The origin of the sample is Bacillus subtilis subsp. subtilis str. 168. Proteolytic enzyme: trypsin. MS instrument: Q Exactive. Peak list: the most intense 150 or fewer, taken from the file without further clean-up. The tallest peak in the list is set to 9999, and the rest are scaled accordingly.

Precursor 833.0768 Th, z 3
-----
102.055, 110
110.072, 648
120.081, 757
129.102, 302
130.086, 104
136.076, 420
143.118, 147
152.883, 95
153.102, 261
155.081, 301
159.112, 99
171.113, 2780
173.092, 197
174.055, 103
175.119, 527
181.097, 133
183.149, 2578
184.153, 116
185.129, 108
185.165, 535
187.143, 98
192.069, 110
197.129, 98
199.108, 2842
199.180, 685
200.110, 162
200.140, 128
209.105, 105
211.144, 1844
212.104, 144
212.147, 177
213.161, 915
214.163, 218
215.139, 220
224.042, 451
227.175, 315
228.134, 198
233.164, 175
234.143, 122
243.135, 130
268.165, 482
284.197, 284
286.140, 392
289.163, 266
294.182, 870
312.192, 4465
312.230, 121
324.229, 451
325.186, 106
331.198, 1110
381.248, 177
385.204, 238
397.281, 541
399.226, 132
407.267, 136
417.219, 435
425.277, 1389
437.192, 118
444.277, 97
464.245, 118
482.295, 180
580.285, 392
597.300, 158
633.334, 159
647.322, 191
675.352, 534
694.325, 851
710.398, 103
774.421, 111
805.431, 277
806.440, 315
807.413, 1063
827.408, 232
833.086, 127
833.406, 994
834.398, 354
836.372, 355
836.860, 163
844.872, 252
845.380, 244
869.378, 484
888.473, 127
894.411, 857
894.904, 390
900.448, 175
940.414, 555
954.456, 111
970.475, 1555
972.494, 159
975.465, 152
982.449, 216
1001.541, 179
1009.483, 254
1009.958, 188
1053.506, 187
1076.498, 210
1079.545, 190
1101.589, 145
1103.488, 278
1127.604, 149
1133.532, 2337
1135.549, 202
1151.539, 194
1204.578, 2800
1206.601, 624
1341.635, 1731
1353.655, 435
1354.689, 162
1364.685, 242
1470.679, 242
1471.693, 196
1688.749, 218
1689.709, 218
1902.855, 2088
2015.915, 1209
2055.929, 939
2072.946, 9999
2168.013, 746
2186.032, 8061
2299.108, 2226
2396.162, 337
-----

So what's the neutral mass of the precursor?
2496.209 Da, i.e. (m/z − 1.00728) × 3.

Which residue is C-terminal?
Arginine, written R.

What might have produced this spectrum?
- TPILGLDVW(+31.99)EHAYYLNYQNR	probable, 90%

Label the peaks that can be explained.
m/z 2072.946: y16
m/z 2186.032: y17
m/z 312.192: b3
m/z 199.108: b2
m/z 1204.578: y9
m/z 171.113: a2
m/z 183.149: int PI-CO
m/z 1133.532: y8
m/z 2299.108: y18
m/z 1902.855: y14
m/z 211.144: int PI
m/z 1341.635: y10
m/z 970.475: y7
m/z 425.277: b4
m/z 2015.915: y15
m/z 807.413: y6
m/z 2055.929: y16-NH3
m/z 294.182: b3-H2O
m/z 894.411: y13++
m/z 694.325: y5
m/z 2168.013: y17-H2O
m/z 199.180: int IL-CO
m/z 110.072: imm(H)
m/z 397.281: a4
m/z 175.119: y1
m/z 324.229: int PIL
m/z 417.219: y3
m/z 136.076: imm(Y)
m/z 286.140: int GLD
m/z 580.285: y4
m/z 836.372: y12-NH3++
m/z 2396.162: y19
m/z 227.175: int IL
m/z 284.197: a3
m/z 289.163: y2
m/z 844.872: y12++
m/z 845.380: y12++ isotope
m/z 1470.679: y11
m/z 1364.685: b12
m/z 827.408: p-NH3+++
m/z 1688.749: y12
m/z 228.134: int LN
m/z 1471.693: y11 isotope
m/z 647.322: b11++
m/z 482.295: b5
m/z 381.248: int PILG
m/z 212.147: int PI isotope
m/z 200.110: b2 isotope
m/z 407.267: b4-H2O
m/z 181.097: b2-H2O
m/z 399.226: int LGLD
m/z 200.140: int LN-CO
m/z 184.153: int PI-CO isotope
m/z 102.055: imm(E)
m/z 209.105: int HA

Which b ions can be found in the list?
b2, b3, b4, b5, b11 and b12.

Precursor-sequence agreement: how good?
Referenced to the computed m/z of 833.0764, the error is +0.5 ppm.

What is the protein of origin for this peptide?
Superoxide dismutase [Mn] (sodA, P54375), residues 158 to 177.